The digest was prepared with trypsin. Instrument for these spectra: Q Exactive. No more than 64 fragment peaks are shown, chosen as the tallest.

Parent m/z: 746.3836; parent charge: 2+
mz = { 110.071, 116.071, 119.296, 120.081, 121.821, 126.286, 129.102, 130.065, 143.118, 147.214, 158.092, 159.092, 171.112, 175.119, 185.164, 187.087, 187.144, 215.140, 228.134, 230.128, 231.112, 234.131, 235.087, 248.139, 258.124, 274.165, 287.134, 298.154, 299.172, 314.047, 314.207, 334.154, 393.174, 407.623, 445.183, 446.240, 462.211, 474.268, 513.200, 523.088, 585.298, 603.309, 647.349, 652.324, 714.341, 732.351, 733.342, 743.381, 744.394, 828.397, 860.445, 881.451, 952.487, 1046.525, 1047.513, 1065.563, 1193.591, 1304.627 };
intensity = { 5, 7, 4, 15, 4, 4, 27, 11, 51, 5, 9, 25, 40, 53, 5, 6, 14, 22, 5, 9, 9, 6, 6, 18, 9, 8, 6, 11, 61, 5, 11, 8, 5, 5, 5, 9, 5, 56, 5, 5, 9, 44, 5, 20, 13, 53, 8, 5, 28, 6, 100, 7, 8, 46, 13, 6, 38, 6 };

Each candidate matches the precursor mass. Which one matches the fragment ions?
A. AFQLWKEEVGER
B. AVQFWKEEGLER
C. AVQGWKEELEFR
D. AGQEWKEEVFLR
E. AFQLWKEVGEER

Candidate B, AVQFWKEEGLER.

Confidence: secure
Peak annotations: imm. F at 120.08, a2 at 143.12, y1-17 at 158.09, imm. W at 159.09, b2 at 171.11, y1 at 175.12, int(VQ) at 228.13, y2-17 at 287.13, b3 at 299.17, int(FW) at 334.15, b4 at 446.24, int(QFW) at 462.21, y4 at 474.27, y5-18 at 585.30, y5 at 603.31, y10-18^2+ at 652.32, y6-18 at 714.34, y6 at 732.35, b6-17 at 743.38, y7 at 860.45, y8 at 1046.53, y9 at 1193.59, y10-17 at 1304.63